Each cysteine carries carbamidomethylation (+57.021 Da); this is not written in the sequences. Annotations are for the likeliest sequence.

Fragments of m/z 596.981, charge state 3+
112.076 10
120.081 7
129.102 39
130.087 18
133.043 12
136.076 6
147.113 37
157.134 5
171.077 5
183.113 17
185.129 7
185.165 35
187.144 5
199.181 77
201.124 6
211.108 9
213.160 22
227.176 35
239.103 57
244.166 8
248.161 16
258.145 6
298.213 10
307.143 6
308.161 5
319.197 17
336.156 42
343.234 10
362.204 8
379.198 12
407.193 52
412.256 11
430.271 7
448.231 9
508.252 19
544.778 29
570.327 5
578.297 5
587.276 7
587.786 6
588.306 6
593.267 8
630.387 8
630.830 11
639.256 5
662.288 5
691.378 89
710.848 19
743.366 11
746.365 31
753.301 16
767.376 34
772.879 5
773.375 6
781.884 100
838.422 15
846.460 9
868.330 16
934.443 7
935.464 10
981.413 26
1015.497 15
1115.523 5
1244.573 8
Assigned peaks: 147.113 = y1 +K, 248.161 = y2 +T, 319.197 = y3 +A, 630.830 = y11++, 710.848 = y12++ +C, 746.365 = y13++ +A, 781.884 = y14++ +A, 838.422 = y15++ +L, 227.176 = b2 +LL, 298.213 = b3 +A, 129.102 = y1-H2O, 130.087 = y1-NH3, 772.879 = y14-H2O++, 773.375 = y14-NH3++, 199.181 = a2, 133.043 = imm. C(cam)
Call: LLAACSQREQALEATK (prob. 0.99)
Modifications: only the fixed ones
Calculated monoisotopic mass: 1787.9200 Da
Protein match: Rhotekin (RTKN, Q9BST9)
Taxon: Homo sapiens
Looks chimeric with: RDYTGCSTSESLSPVK [z=3] - 343.234 = y3, 593.267 = b5, 630.387 = y6, 753.301 = b6, 846.460 = y8

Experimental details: Sample: Homo sapiens. Experimental condition: material: colorectal tissue, microdissected cells (FFPE); clinical group: adenoma. Proteins were subjected to digestion with trypsin. Fragmentation mode: HCD.